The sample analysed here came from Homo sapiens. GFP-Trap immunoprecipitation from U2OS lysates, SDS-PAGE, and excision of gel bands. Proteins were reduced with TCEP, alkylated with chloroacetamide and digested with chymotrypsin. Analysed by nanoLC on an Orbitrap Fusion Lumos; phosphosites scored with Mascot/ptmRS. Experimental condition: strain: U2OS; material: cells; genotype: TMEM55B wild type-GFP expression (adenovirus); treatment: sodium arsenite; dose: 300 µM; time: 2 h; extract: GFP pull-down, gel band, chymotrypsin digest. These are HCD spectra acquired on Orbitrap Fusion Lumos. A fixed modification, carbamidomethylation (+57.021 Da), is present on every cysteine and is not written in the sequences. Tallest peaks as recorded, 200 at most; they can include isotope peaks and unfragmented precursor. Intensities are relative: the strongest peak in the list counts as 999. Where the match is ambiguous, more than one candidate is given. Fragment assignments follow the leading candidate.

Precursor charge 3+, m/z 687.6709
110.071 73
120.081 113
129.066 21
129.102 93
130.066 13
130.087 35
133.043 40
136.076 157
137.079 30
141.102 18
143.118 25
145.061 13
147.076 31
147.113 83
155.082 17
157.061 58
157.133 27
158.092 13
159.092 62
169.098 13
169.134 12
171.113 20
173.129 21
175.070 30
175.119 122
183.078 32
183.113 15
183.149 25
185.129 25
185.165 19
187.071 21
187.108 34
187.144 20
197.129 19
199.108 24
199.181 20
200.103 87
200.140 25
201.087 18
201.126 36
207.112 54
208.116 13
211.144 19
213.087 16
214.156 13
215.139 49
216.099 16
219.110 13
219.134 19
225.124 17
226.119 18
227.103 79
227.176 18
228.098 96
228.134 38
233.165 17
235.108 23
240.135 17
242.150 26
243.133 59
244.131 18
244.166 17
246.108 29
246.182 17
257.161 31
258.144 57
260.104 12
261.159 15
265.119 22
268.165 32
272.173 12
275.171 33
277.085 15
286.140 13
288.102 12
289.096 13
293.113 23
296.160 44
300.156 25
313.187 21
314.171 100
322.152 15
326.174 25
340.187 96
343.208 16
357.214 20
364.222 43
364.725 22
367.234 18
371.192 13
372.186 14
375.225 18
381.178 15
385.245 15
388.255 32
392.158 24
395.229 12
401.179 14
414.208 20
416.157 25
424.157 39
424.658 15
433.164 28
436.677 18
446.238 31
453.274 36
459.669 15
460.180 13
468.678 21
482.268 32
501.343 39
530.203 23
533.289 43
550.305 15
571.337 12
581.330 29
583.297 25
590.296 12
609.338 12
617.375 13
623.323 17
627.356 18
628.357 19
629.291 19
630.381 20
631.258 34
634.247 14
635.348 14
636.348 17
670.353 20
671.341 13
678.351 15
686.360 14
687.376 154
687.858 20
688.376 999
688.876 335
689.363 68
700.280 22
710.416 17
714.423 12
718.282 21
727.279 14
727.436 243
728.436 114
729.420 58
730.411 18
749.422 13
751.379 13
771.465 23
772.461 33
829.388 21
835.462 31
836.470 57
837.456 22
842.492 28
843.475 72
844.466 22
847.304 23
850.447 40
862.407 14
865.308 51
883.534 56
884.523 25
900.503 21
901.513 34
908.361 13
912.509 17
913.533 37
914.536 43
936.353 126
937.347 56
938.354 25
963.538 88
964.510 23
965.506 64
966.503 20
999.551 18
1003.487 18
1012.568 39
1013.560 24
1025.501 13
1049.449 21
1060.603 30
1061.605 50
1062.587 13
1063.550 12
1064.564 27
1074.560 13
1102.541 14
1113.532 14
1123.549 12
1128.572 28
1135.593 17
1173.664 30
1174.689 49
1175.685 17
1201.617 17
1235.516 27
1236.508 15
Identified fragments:
147.11	y1
275.17	y2
388.26	y3
501.34	y4
630.38	y5
727.44	y6
364.22	y6++
883.53	y8
1012.57	y9
416.16	b3
530.20	b4
631.26	b5
718.28	b6
865.31	b7
433.16	b7++
936.35	b8
468.68	b8++
1049.45	b9
1235.52	b11
129.10	y1-H2O
130.09	y1-NH3
257.16	y2-H2O
258.14	y2-NH3
710.42	y6-NH3
700.28	b6-H2O
847.30	b7-H2O
424.16	b7-H2O++
459.67	b8-H2O++
908.36	a8
286.14	internal EGV
296.16	internal ALE-H2O
300.16	internal LEG
314.17	internal ALE
326.17	internal VPE
340.19	internal PEL
371.19	internal ALEG
453.27	internal PELL
581.33	internal PELLQ
110.07	immonium H
136.08	immonium Y
137.08	immonium Y isotope
364.73	y6++ isotope
424.66	b7-H2O++ isotope
728.44	y6 isotope
Interpretation: DYHNTSM[Oxidation]ALEGVPELLQK
Confidence in the match: 0.99
Other possibilities: -
Modifications: oxidation on M7
Calculated mass: 2059.9885 Da
Intensity explained: 28%
Cleavages seen: 15 of 17
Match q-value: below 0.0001
Residues whose order the peaks leave open: D1-H3
Probably co-isolated: AQLFALTGVQPAR/2 at m/z 686.39, with y1 175.12, b2 200.10, b3 313.19, y3 343.21, y6 627.36, b9 901.51